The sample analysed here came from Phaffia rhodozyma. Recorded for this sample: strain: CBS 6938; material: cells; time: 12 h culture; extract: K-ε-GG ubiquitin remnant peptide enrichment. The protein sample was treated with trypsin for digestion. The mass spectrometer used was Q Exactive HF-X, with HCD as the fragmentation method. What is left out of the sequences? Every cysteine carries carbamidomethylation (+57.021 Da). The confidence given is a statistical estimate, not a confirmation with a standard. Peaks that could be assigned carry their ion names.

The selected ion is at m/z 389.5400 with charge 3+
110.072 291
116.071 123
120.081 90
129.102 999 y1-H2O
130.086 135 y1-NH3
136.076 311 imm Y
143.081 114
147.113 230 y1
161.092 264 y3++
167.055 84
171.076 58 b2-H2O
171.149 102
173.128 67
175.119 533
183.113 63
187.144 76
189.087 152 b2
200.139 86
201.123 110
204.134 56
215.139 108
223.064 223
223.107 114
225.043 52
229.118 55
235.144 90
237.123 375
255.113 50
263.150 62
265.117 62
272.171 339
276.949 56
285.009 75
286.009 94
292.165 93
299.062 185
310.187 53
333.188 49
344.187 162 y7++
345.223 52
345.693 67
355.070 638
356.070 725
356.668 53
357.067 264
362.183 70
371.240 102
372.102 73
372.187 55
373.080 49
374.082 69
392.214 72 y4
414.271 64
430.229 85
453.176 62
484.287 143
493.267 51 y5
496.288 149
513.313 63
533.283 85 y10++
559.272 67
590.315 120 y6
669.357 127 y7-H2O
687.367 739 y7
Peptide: TSYKPPTASSK - 0.99
Modifications: none | Theoretical neutral mass: 1165.5979 Da | Explained intensity: 34% | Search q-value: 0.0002 | Organism: Phaffia rhodozyma | Neutral mass: 1165.598 Da